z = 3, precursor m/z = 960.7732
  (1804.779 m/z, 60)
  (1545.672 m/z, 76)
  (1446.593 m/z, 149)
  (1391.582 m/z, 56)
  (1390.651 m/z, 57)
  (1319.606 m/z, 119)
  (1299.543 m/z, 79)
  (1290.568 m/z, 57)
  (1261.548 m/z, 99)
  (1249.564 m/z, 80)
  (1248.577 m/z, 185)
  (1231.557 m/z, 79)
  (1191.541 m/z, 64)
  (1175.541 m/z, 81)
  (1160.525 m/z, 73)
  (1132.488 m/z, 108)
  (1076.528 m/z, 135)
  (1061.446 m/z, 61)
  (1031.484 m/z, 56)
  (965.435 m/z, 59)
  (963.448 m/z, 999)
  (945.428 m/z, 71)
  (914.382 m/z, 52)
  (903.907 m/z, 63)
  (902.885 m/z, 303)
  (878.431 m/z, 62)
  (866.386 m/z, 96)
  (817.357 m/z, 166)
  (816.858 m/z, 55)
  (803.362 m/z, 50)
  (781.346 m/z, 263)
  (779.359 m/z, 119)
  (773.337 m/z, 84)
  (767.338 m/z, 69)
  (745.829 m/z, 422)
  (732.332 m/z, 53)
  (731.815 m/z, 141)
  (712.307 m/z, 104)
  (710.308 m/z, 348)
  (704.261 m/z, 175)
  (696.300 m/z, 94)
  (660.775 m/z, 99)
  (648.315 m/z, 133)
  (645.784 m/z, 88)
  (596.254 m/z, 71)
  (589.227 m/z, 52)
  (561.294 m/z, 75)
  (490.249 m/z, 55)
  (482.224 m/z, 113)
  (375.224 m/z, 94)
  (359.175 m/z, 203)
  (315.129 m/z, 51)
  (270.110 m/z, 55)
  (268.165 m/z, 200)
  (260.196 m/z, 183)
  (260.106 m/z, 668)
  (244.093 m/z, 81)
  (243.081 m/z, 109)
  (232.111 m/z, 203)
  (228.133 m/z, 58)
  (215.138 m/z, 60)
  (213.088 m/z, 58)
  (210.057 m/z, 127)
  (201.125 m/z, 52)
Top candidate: VC(+57.02)VFGD(-18.01)QHHLDEAAAGDIPSMSADDLK - 70%; alternatively VC(+57.02)VFGDQHHLD(-18.01)EAAAGDIPSMSADDLK - 10%; alternatively another sequence or form - 20%
Peak annotations (best match): 963.448: y9, 260.106: b2, 745.829: b13 2+, 710.308: b12 2+, 902.885: b17 2+, 781.346: b14 2+, 232.111: a2, 359.175: b3, 1248.577: y12, 260.196: y2, 1076.528: y10, 648.315: y6, 779.359: y7, 1319.606: y13, 482.224: y9 2+, 1261.548: y24 2+, 866.386: y8, 375.224: y3, 645.784: b11 2+, 244.093: int AGD, 1175.541: b10, 1231.557: y12-NH3, 561.294: y5, 1160.525: b22 2+, 945.428: y9-H2O, 1191.541: y11, 1804.779: b17, 1390.651: y14, 1290.568: b11, 490.249: y4, 816.858: b15 2+, 589.227: int PSMSAD, 315.129: int AAGD

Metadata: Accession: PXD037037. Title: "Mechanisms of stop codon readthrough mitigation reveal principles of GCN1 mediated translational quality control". Species in the dataset: Caenorhabditis elegans and Homo sapiens. The peptides come from proteins digested with trypsin. Setup: Q Exactive HF, HCD.